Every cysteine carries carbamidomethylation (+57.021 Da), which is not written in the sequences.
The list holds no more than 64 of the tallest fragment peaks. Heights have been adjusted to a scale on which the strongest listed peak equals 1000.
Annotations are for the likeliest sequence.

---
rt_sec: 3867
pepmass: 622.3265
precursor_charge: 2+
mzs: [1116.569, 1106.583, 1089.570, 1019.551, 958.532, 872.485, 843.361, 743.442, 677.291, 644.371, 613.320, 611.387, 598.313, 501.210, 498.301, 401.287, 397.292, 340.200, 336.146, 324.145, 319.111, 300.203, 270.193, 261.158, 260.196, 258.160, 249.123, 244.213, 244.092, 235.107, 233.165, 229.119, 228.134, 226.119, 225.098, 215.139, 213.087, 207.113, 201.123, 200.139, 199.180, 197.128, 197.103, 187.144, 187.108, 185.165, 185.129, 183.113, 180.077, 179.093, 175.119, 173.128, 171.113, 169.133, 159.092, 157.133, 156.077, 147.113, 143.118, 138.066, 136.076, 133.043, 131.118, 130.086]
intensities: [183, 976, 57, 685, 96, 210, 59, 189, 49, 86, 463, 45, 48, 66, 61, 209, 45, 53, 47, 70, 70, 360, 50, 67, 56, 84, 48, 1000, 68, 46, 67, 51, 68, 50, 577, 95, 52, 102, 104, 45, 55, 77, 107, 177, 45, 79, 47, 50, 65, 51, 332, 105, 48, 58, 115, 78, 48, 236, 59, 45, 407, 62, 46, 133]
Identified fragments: y1 at 175.12, y3 at 401.29, y5 at 644.37, y6 at 743.44, y7 at 872.49, y8 at 1019.55, y9 at 1106.58, b2 at 225.10, b4 at 501.21, b7 at 843.36, y2-H2O at 270.19, y4-H2O at 498.30, a2 at 197.10, precursor-H2O++ at 613.32, int. VQ-CO at 200.14, int. EV-CO at 201.12, int. SF-CO at 207.11, int. VQ at 228.13, int. EV at 229.12, int. SF at 235.11, int. QD at 244.09
Proposed peptide: HSFEVQDLLR (prob. 0.99)
Modified residues: none | Elemental formula: C55H86N16O17 | Calculated monoisotopic mass: 1242.6357 Da | Precursor mass error: +2.2 ppm | Backbone bonds with an ion: 7 of 9 | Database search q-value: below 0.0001 | Organism: Entamoeba histolytica

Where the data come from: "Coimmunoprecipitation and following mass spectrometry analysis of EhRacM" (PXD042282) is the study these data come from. The sample originates from Entamoeba histolytica HM-1:IMSS. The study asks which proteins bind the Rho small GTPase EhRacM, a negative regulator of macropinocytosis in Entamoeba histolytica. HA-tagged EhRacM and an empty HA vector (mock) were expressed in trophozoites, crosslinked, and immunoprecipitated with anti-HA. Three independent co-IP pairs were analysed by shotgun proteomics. The enzyme used for digestion was trypsin. Instrument used: Orbitrap Fusion Lumos.